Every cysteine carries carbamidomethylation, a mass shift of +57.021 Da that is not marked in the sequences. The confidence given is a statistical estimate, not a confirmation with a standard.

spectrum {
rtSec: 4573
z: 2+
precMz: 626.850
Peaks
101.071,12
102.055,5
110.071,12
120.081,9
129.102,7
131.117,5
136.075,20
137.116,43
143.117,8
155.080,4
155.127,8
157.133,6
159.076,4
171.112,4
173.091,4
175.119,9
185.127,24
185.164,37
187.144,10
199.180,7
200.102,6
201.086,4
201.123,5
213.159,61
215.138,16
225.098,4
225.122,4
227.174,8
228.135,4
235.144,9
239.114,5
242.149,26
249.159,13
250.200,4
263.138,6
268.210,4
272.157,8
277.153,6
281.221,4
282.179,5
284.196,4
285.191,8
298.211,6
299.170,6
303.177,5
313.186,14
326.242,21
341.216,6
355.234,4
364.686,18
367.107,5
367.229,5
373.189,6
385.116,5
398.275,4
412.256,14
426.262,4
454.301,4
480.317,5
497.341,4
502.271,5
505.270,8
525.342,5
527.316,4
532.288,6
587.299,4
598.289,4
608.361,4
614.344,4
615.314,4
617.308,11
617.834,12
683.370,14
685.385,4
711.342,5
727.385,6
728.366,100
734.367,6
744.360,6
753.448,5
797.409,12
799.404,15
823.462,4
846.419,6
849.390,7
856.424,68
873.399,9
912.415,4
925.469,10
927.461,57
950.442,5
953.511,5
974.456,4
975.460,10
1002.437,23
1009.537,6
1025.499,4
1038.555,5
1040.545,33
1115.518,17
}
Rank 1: VLLAGAPQ[+0.9840]AQQR (90%) / VLLAGAPQAQ[+0.9840]QR (10%)
The peaks do not settle the modification site.
Elemental formula: C54H93N17O17; Monoisotopic mass: 1251.6935 Da; Share of listed intensity explained: 46%; Cleavages seen: 8 of 11; Protein: Lysyl oxidase homolog 1 (LOXL1, Q08397); Location: 75-86; Taxon: Homo sapiens; Order not shown by the fragments: V1-L2, P7-Q8, A9-Q10
Fragment matches (best match): 175.119: y1, 303.177: y2, 502.271: y4, 728.366: y6, 364.686: y6(2+), 799.404: y7, 856.424: y8, 927.461: y9, 1040.545: y10, 213.159: b2, 326.242: b3, 454.301: b5, 525.342: b6, 711.342: y6-NH3, 185.164: a2, 497.341: a6, 200.102: int(AGA), 242.149: int(LAG), 298.211: int(LLA), 313.186: int(LAGA), 355.234: int(LLAG), 101.071: imm Q

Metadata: Taxonomy: Homo sapiens. Digestion enzyme: trypsin. The fragments were produced by HCD.